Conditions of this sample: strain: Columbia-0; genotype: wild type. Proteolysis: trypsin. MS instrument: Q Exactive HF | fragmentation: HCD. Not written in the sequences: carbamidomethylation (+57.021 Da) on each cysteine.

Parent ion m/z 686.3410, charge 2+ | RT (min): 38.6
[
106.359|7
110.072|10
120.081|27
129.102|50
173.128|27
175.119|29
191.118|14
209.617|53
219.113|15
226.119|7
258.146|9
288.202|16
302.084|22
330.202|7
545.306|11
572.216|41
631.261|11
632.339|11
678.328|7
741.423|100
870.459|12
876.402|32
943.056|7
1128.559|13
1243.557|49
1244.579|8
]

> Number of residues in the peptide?
The peptide has 11 residues.

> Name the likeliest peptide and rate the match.
KDEEEPVQELR
Confidence: 99%

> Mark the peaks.
y(1) 175.119, b(2)-18 226.119, y(2) 288.202, y(4) 545.306, b(5) 631.261, y(6) 741.423, y(7) 870.459, y(9) 1128.559, y(10) 1243.557

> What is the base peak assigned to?
The signal at m/z 741.423 corresponds to y(6), namely the last 6 residues (PVQELR), charge 1+.